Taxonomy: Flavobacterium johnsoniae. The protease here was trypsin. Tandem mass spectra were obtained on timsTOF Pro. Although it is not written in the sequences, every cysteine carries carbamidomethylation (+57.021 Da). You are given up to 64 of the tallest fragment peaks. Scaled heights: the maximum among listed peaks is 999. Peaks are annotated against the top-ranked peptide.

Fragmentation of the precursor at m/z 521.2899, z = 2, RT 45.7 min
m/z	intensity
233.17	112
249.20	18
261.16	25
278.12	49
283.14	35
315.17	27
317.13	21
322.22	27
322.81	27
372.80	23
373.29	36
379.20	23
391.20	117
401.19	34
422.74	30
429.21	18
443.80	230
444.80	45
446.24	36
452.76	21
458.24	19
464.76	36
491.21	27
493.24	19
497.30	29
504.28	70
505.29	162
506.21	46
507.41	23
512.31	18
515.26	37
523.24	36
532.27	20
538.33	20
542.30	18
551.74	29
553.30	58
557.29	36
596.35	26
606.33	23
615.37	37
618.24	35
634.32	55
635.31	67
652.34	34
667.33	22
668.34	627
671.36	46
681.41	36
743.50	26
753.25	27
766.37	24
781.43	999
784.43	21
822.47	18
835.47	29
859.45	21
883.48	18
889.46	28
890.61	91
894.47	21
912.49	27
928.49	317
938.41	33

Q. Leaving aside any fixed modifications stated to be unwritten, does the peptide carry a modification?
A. The answer is no.

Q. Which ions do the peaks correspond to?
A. 261.16 (b2), 464.76 (y7 2+), 504.28 (int(LYNL)), 505.29 (y4), 634.32 (b5-NH3), 668.34 (y5), 781.43 (y6), 928.49 (y7)

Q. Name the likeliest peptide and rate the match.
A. IFLYNLMK (0.85)

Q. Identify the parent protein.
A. Cupin-like domain-containing protein (SAMN05444388_1096, A0A1M5RU55), residues 96 to 103 (not unique: other genes encoding it, 1).

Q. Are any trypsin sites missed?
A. Zero.

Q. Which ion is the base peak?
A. The ion at m/z 781.43 is y6, corresponding to the last 6 residues (LYNLMK), charge 1+.

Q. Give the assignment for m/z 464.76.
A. Ion: y7 2+. m/z: 464.76. Corresponds to the last 7 residues (FLYNLMK), charge 2+.